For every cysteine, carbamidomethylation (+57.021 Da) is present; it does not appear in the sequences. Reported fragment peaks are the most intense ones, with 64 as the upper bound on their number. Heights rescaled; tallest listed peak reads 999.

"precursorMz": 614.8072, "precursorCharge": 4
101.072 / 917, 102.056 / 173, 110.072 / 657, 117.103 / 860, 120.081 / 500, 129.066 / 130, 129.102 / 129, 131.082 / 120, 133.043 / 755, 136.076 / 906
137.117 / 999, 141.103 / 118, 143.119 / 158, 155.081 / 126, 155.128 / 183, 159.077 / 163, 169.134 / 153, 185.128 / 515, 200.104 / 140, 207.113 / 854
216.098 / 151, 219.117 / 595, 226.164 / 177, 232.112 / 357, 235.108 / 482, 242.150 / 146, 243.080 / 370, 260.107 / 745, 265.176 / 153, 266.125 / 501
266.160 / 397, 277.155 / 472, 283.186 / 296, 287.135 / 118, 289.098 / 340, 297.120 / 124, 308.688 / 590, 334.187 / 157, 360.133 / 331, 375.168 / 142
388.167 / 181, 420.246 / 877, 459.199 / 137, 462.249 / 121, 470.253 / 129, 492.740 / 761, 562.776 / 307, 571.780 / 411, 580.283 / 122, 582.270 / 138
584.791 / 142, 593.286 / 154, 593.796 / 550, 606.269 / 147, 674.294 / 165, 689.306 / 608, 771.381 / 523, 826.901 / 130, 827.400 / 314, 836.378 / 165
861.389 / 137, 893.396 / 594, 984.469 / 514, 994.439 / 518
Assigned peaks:
ion	m/z
y1 +K[+8.0142]	155.128
y2 +Q	283.186
y3 +H	420.246
y5^2 +PV	308.688
b2 +VC	260.107
b3 +Q	388.167
b4 +A	459.199
b6 +SQ	674.294
y1-H2O	137.117
y2-H2O	265.176
y2-NH3	266.160
y14-NH3^2	826.901
a2	232.112
internal QAS	287.135
internal PVH	334.187
internal CQA	360.133
internal PVHQ	462.249
imm Q	101.072
imm E	102.056
imm H	110.072
imm C(cam)	133.043
Best match: VCQASQLQGQK[+8.0142]EESCVPVHQK[+8.0142]
How sure: probable, 90%
Elemental formula: C88[13C]12H166N28[15N]4O35S2; Calculated mass: 2455.1919 Da; Precursor error: +3.2 ppm; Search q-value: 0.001; Protein match: A-kinase anchor protein 1, mitochondrial (AKAP1, Q92667); Observed mass: 2455.200 Da; Stretches of unproven order: V1-C2, S5-Q6, L7-V16, P17-V18

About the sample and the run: Proteins were subjected to digestion with trypsin. Peptides were fragmented with HCD and the spectra were recorded on Q Exactive.